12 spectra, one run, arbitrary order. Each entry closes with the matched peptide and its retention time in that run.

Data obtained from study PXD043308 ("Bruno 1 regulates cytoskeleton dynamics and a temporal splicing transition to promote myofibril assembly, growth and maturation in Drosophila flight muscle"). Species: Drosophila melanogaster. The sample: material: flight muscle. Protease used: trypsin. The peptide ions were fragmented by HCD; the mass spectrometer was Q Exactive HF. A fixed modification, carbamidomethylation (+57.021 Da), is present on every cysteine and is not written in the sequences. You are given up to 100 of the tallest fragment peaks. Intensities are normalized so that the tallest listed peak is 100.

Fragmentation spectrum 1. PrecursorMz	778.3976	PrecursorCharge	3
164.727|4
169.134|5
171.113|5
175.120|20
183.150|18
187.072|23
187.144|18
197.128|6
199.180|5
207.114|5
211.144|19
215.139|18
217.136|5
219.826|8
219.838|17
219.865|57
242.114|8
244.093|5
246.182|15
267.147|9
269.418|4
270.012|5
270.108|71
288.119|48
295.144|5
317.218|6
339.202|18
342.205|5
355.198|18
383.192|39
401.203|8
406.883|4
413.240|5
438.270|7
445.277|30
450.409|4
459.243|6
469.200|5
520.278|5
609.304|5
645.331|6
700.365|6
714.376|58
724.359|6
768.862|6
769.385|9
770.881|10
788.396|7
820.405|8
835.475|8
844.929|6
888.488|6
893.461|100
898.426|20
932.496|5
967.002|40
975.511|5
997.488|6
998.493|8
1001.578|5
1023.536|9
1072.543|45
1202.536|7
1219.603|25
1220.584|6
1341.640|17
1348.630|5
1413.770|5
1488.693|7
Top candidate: DATLFPLQVSFERDPGDGAAVK, 99%
Fragment assignments: 171.113 internal AV, 183.150 internal PL-28, 187.072 b2, 187.144 internal TL-28, 197.128 internal TL-18, 211.144 internal PL, 215.139 internal TL, 244.093 internal DGA, 246.182 y2, 270.108 b3-18, 288.119 b3, 317.218 y3, 339.202 internal PLQ, 383.192 b4-18, 401.203 b4, 438.270 internal PLQV, 445.277 y5, 645.331 b6, 714.376 y8, 724.359 y14^2+, 788.396 y15^2+, 844.929 y16^2+, 893.461 y17^2+, 967.002 y18^2+, 1023.536 y19^2+, 1348.630 y13
RT: 68.3 min

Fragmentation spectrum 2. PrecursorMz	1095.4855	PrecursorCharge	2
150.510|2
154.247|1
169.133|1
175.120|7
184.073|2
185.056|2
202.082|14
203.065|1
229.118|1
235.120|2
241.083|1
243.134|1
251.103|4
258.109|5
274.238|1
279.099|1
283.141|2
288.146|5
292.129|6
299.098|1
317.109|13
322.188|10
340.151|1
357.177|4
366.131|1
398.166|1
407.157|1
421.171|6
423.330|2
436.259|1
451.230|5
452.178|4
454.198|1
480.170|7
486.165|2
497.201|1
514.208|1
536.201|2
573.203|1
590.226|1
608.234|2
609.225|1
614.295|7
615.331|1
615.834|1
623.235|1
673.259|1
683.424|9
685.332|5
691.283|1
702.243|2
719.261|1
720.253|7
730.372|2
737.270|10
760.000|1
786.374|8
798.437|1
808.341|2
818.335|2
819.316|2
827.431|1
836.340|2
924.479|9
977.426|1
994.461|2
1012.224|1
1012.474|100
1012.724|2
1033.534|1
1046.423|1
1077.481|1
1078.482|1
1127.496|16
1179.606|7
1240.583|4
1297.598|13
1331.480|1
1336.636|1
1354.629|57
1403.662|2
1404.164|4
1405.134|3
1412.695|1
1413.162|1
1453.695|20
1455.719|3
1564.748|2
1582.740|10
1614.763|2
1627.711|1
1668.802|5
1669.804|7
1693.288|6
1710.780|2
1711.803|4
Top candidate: NSDYQEVGGLDPETAYEFR, 99%
Fragment assignments: 175.120 y1, 184.073 b2-18, 185.056 b2-17, 202.082 b2, 203.065 internal SD, 229.118 internal EV, 251.103 internal DY-28, 258.109 internal QE, 279.099 internal DY, 292.129 internal YQ, 299.098 b3-18, 317.109 b3, 322.188 y2, 357.177 internal QEV, 366.131 internal SDY, 407.157 internal DYQ, 421.171 internal YQE, 451.230 y3, 452.178 a4, 480.170 b4, 536.201 internal DYQE, 590.226 b5-18, 608.234 b5, 614.295 y4, 685.332 y5, 719.261 b6-18, 720.253 b6-17, 737.270 b6, 786.374 y6, 818.335 b7-18, 819.316 b7-17, 836.340 b7, 994.461 y8-18, 1012.474 y8, 1127.496 y9, 1240.583 y10, 1297.598 y11, 1354.629 y12, 1453.695 y13, 1564.748 y14-18, 1582.740 y14, 1710.780 y15
RT: 61.5 min

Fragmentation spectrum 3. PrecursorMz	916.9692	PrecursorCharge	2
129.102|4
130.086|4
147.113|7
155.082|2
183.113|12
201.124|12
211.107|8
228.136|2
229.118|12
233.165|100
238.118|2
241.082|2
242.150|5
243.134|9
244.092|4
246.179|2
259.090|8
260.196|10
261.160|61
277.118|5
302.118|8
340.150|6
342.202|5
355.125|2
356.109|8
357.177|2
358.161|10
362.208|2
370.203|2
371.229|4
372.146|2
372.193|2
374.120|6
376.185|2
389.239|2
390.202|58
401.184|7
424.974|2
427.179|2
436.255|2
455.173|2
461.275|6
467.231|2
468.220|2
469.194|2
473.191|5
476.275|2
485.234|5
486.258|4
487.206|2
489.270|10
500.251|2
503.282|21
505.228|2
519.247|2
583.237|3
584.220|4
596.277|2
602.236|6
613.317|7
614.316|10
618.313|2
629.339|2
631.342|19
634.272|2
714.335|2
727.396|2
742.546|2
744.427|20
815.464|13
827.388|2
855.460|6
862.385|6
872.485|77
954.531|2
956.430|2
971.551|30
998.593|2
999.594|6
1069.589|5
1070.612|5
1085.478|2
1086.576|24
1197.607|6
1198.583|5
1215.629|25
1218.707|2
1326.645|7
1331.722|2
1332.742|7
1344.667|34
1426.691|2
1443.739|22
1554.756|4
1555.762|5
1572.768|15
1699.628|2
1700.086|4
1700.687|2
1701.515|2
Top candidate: FIEVEEDVGALQNELK, 99%
Fragment assignments: 129.102 y1-18, 130.086 y1-17, 147.113 y1, 201.124 internal EV-28, 211.107 internal EV-18, 228.136 internal VGA, 229.118 internal EV, 233.165 a2, 241.082 internal EE-18, 242.150 internal LQ, 243.134 internal IE, 244.092 internal NE, 259.090 internal EE, 260.196 y2, 261.160 b2, 340.150 internal EVE-18, 342.202 internal IEV, 356.109 internal EED-18, 357.177 internal NEL, 358.161 internal EVE, 362.208 a3, 371.229 y3-18, 372.193 b3-18, 374.120 internal EED, 389.239 y3, 390.202 b3, 461.275 a4, 473.191 internal VEED, 485.234 internal LQNE, 486.258 y4-17, 487.206 internal EVEE, 489.270 b4, 503.282 y4, 614.316 y5-17, 618.313 b5, 631.342 y5, 727.396 y6-17, 744.427 y6, 815.464 y7, 855.460 y8-17, 862.385 b7, 872.485 y8, 954.531 y9-17, 971.551 y9, 1086.576 y10, 1197.607 y11-18, 1198.583 y11-17, 1215.629 y11, 1326.645 y12-18, 1344.667 y12, 1426.691 b13-18, 1443.739 y13, 1554.756 y14-18, 1555.762 y14-17, 1572.768 y14
RT: 68.4 min

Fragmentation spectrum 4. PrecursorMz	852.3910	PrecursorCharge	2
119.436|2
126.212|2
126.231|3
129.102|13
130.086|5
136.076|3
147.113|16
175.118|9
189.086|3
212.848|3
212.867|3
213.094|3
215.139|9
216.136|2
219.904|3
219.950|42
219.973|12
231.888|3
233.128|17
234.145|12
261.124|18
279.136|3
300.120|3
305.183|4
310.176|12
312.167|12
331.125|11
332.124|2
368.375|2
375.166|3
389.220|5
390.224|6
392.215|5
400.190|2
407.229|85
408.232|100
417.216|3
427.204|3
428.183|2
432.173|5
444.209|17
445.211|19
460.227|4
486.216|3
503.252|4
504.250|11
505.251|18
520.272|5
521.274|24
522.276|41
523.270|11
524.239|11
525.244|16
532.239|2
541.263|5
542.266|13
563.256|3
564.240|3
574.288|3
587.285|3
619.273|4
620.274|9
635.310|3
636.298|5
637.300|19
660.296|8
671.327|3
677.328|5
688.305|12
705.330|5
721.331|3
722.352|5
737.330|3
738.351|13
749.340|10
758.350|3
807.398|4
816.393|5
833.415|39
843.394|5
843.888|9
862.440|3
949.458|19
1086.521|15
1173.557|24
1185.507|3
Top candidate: TSENVSHSLNDQSASK, 90%
Fragment assignments: 129.102 y1-18, 130.086 y1-17, 147.113 y1, 189.086 b2, 216.136 y2-18, 234.145 y2, 300.120 b3-18, 305.183 y3, 392.215 y4, 432.173 b4, 503.252 y5-17, 520.272 y5, 587.285 y11^2+, 635.310 y6, 737.330 b7-18, 749.340 y7, 758.350 y14^2+, 843.394 parent-18^2+, 843.888 parent-17^2+, 862.440 y8, 949.458 y9, 1086.521 y10, 1173.557 y11
RT: 30.6 min

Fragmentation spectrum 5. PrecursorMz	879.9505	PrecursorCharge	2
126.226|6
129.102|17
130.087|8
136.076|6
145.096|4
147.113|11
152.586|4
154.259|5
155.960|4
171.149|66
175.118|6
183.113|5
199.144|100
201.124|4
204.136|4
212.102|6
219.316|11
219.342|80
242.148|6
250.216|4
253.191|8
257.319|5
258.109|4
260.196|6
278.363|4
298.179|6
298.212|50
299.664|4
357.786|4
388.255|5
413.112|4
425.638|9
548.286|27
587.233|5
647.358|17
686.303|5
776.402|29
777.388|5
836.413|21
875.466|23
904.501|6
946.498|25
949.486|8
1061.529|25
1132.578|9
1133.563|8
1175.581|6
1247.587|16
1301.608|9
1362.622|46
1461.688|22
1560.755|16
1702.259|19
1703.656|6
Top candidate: VVVVDDADAVEVCGALK, 99%
Fragment assignments: 129.102 y1-18, 130.087 y1-17, 147.113 y1, 171.149 a2, 199.144 b2, 242.148 internal GAL, 258.109 internal ADA, 260.196 y2, 298.212 b3, 388.255 y4, 548.286 y5, 647.358 y6, 776.402 y7, 875.466 y8, 946.498 y9, 1061.529 y10, 1132.578 y11, 1247.587 y12, 1362.622 y13, 1461.688 y14, 1560.755 y15
RT: 58.7 min

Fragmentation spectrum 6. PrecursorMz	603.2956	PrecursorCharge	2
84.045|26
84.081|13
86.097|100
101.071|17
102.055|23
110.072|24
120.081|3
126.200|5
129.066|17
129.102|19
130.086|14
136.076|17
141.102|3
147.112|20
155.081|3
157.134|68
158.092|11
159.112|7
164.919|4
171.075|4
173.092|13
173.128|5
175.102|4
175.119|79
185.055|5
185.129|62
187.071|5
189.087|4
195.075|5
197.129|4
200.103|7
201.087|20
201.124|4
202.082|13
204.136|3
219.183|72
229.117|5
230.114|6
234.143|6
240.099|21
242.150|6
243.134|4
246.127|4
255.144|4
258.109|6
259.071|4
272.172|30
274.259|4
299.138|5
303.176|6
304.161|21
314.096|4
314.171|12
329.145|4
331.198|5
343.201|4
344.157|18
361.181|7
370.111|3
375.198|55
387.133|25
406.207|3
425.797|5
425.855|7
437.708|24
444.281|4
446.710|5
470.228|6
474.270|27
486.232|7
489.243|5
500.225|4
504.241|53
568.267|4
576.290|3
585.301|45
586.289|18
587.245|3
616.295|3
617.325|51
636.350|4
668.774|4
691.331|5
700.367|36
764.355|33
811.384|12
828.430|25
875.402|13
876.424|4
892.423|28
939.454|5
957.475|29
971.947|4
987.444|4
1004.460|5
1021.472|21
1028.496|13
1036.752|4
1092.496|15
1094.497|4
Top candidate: LAEQM(+15.99)LEAER, 99%
Fragment assignments: 84.045 imm. E-18, 86.097 imm. L/I, 101.071 imm. Q, 102.055 imm. E, 157.134 a2, 158.092 y1-17, 173.092 internal AE-28, 175.119 y1, 185.129 b2, 201.087 internal AE, 230.114 internal EQ-28, 240.099 internal EQ-18, 243.134 internal LE, 258.109 internal EQ, 304.161 y2, 314.171 b3, 329.145 internal AEQ, 375.198 y3, 437.708 y7-18^2+, 446.710 y7^2+, 486.232 y4-18, 504.241 y4, 617.325 y5, 700.367 y6-64, 764.355 y6, 892.423 y7, 1028.496 y9-64, 1092.496 y9
RT: 39.5 min

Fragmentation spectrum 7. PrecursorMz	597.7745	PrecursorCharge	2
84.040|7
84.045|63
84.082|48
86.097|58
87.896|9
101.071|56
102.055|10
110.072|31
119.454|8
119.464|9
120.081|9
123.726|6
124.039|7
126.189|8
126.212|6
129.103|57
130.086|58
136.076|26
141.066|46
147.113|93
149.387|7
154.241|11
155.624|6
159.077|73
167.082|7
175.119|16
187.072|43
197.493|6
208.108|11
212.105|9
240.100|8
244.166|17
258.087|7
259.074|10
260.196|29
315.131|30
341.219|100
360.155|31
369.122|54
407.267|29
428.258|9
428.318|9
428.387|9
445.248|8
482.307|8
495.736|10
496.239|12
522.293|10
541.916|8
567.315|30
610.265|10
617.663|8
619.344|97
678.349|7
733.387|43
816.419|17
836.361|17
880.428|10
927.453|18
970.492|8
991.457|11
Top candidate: GEQM(+15.99)NPDFIK, 99%
Fragment assignments: 84.045 imm. E-18, 84.082 imm. K-17, 86.097 imm. L/I, 101.071 imm. Q, 102.055 imm. E, 120.081 imm. F, 129.103 y1-18, 130.086 y1-17, 147.113 y1, 159.077 a2, 187.072 b2, 212.105 internal NP, 260.196 y2, 315.131 b3, 360.155 internal PDF, 407.267 y3, 495.736 y8-18^2+, 496.239 y8-17^2+, 522.293 y4, 619.344 y5, 733.387 y6, 880.428 y7, 991.457 y8-17
RT: 40.9 min

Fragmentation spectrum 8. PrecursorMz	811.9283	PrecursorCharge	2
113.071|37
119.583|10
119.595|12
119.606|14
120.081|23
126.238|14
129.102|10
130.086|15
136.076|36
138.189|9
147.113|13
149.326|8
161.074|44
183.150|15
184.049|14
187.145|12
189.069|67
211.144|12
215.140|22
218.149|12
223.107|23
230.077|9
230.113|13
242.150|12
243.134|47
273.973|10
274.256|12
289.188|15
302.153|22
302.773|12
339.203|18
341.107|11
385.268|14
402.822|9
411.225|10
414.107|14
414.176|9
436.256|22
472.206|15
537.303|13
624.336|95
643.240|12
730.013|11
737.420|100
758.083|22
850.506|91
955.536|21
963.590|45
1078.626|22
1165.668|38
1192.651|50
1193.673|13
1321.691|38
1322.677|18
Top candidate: GMLENDLLLSTFAAK, 99%
Fragment assignments: 120.081 imm. F, 129.102 y1-18, 130.086 y1-17, 147.113 y1, 161.074 a2, 189.069 b2, 215.140 internal LE-28, 218.149 y2, 230.077 internal ND, 243.134 internal LE, 289.188 y3, 302.153 b3, 436.256 y4, 472.206 internal LEND, 537.303 y5, 624.336 y6, 643.240 b6-17, 737.420 y7, 850.506 y8, 963.590 y9, 1078.626 y10, 1192.651 y11, 1321.691 y12
RT: 73.1 min

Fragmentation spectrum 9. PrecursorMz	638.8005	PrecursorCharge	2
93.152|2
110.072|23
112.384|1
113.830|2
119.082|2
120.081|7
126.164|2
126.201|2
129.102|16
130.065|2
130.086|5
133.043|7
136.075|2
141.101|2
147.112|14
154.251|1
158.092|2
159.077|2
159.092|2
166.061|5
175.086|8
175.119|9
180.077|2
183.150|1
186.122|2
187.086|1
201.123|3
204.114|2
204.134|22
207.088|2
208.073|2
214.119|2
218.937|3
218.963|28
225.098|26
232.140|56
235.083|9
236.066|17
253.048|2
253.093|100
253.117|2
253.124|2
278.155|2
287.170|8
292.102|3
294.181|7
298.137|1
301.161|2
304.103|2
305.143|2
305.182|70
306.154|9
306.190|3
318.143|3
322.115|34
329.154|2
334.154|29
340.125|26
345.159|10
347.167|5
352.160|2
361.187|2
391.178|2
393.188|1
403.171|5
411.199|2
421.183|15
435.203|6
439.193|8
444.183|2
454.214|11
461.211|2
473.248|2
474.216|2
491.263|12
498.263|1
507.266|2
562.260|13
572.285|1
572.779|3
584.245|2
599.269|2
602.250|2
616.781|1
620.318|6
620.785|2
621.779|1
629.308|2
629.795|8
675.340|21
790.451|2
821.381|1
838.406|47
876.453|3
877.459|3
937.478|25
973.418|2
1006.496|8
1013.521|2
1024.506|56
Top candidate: DHSVYLTNDGR, 99%
Fragment assignments: 110.072 imm. H, 136.075 imm. Y, 158.092 y1-17, 175.119 y1, 225.098 a2, 232.140 y2, 235.083 b2-18, 253.093 b2, 322.115 b3-18, 329.154 y3-18, 340.125 b3, 347.167 y3, 411.199 a4, 421.183 b4-18, 439.193 b4, 444.183 y4-17, 461.211 y4, 562.260 y5, 572.285 y10-18^2+, 584.245 b5-18, 629.795 parent-18^2+, 675.340 y6, 821.381 y7-17, 838.406 y7, 937.478 y8, 1006.496 y9-18, 1024.506 y9
RT: 35.6 min

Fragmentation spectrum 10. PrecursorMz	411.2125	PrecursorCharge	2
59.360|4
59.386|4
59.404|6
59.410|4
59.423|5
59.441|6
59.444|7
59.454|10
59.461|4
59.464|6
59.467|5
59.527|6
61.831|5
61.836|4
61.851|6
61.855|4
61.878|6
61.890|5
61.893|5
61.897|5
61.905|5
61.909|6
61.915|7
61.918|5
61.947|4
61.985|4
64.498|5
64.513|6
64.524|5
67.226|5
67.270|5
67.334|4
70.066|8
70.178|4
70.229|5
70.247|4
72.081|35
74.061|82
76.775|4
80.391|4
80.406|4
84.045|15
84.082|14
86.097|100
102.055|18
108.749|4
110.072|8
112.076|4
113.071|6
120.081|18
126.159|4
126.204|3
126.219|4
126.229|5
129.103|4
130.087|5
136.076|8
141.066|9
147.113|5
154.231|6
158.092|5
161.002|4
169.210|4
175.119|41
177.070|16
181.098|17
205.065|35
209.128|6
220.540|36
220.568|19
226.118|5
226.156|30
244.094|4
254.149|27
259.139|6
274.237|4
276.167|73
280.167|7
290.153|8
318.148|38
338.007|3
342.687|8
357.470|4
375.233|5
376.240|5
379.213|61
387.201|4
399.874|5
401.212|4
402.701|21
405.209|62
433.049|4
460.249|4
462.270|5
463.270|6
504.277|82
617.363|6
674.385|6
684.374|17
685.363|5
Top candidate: M(+15.99)GLVETR, 99%
Fragment assignments: 72.081 imm. V, 74.061 imm. T, 84.045 imm. E-18, 86.097 imm. L/I, 102.055 imm. E, 141.066 b2-64, 158.092 y1-17, 175.119 y1, 177.070 a2, 205.065 b2, 254.149 b3-64, 259.139 y2-17, 276.167 y2, 290.153 a3, 318.148 b3, 379.213 parent-64^2+, 387.201 y3-18, 402.701 parent-17^2+, 405.209 y3, 504.277 y4, 617.363 y5, 674.385 y6
RT: 29.2 min

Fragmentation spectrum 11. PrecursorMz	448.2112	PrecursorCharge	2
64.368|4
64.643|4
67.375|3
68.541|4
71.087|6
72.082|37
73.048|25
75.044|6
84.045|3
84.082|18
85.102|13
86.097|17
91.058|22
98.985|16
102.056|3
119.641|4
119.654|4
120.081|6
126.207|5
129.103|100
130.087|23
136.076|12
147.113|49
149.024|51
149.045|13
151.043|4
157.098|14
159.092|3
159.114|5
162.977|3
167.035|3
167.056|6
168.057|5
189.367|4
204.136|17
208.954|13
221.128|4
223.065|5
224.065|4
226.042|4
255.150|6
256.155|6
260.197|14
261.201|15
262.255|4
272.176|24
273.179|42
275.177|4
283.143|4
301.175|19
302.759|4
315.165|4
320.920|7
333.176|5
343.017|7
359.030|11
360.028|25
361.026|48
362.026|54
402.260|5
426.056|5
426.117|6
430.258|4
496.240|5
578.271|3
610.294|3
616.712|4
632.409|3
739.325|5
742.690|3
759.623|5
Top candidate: GVENYEGK, 99%
Fragment assignments: 72.082 imm. V, 84.045 imm. E-18, 84.082 imm. K-17, 102.056 imm. E, 129.103 a2, 130.087 y1-17, 136.076 imm. Y, 147.113 y1, 157.098 b2, 204.136 y2, 315.165 y3-18, 333.176 y3, 496.240 y4, 739.325 y6
RT: 25.7 min

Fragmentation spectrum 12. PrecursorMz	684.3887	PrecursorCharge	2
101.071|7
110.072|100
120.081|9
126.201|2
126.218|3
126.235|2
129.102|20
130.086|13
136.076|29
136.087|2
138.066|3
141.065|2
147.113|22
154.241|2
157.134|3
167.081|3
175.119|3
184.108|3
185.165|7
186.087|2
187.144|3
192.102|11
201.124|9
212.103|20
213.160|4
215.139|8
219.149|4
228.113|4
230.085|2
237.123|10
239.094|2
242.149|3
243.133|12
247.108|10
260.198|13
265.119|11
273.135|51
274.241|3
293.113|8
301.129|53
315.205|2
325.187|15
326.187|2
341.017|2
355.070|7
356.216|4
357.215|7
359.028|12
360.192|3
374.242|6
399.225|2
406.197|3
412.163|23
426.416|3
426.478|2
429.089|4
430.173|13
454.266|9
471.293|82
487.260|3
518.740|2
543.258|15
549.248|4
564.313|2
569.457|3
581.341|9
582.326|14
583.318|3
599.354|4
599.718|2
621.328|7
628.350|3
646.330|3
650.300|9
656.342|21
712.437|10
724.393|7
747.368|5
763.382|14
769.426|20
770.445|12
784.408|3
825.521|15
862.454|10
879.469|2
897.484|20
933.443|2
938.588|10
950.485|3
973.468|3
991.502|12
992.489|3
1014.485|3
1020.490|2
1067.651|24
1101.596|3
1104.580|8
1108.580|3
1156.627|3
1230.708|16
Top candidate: HYELLLQPNLK, 99%
Fragment assignments: 101.071 imm. Q, 110.072 imm. H, 129.102 y1-18, 130.086 y1-17, 136.076 imm. Y, 147.113 y1, 184.108 internal PN-28, 212.103 internal PN, 215.139 internal EL-28, 242.149 internal LQ, 243.133 internal EL, 260.198 y2, 265.119 internal YE-28, 273.135 a2, 293.113 internal YE, 301.129 b2, 325.187 internal PNL, 356.216 internal ELL, 357.215 y3-17, 374.242 y3, 406.197 internal YEL, 412.163 b3-18, 430.173 b3, 454.266 y4-17, 471.293 y4, 543.258 b4, 582.326 y5-17, 599.354 y5, 628.350 a5, 656.342 b5, 712.437 y6, 769.426 b6, 825.521 y7, 879.469 b7-18, 897.484 b7, 1067.651 y9, 1108.580 b9, 1230.708 y10
RT: 54.2 min